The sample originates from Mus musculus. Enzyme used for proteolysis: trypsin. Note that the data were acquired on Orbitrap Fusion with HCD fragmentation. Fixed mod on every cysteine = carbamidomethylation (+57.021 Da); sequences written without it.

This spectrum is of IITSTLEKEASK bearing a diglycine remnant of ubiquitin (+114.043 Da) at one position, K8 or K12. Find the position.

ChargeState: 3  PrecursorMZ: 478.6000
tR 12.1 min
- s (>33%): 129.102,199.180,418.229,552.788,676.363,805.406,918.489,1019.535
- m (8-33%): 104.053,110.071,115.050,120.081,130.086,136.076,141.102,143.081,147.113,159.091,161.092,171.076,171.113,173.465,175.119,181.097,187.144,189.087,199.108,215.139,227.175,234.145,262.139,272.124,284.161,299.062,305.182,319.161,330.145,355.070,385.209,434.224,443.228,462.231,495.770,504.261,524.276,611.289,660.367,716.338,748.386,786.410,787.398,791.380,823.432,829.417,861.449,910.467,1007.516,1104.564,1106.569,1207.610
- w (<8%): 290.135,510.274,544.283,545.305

K8, not K12, is consistent with y1+ at 147.113, y2+ at 234.145 and y4+ at 434.224. Site assignment: K8 (IITSTLEK[GG]EASK).

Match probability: 99%
Identified fragments: 147.113 = y1+, 234.145 = y2+, 305.182 = y3+, 434.224 = y4+, 676.363 = y5+, 805.406 = y6+, 918.489 = y7+, 1019.535 = y8+, 510.274 = y8++, 1106.569 = y9+, 1207.610 = y10+, 227.175 = b2+, 129.102 = y1-H2O+, 130.086 = y1-NH3+, 787.398 = y6-H2O+, 199.180 = a2+, 272.124 = internal TST-H2O, 290.135 = internal TST, 443.228 = internal K[GG]EA